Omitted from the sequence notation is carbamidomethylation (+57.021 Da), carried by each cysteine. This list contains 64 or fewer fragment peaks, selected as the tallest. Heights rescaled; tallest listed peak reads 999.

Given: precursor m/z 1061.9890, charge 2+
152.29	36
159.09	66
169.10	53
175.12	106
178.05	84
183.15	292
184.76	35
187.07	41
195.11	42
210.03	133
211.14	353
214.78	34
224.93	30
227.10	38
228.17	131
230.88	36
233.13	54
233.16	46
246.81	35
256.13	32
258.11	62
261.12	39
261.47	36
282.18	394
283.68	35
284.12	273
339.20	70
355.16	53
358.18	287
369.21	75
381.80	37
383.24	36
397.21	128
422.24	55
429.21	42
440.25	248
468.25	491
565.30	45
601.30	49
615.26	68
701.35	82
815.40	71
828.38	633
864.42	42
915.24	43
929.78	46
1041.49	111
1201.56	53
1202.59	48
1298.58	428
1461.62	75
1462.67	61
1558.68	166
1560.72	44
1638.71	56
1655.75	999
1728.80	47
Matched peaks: y_1 +R (175.12), y_5 (701.35), y_6 +N (815.40), y_8 +PE (1041.49), y_10 +PC (1298.58), y_12 +PY (1558.68), y_13 +P (1655.75), y_13^2+ (828.38), b_2 +GE (187.07), b_3 +P (284.12), b_4 +L (397.21), b_5 +A (468.25), b_6 +P (565.30), y_13-17 (1638.71), a_3 (256.13), a_4 (369.21), a_5 (440.25), int. AP (169.10), int. PL-28 (183.15), int. PP (195.11), int. PL (211.14), int. EP (227.10), int. PY-28 (233.13), int. PY (261.12), int. PLA (282.18), int. PPY (358.18), int. APPY (429.21), int. PPYPC (615.26), imm(W) (159.09)
Interpretation: GEPLAPPYPCPENPWGWR, probability 0.90
PTMs: only the fixed ones
Formula: C99H135N25O26S
Theoretical neutral mass: 2121.9731 Da
Error: -4.5 ppm
Explained intensity: 79%
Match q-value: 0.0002
From protein: Kinteoplast poly(A) polymerase complex 1 subunit (LtaPh_3228700, A0A640KPE5)
Taxon: Leishmania tarentolae
Measured neutral mass: 2121.963 Da
Order not shown by the fragments: G1-E2, P7-Y8, P9-C10, P11-E12, P14-W17

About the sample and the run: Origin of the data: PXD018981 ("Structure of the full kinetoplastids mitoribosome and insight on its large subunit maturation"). The study's record names Leishmania tarentolae and Trypanosoma cruzi cruzi. Digest: trypsin. Which instrument? Q Exactive.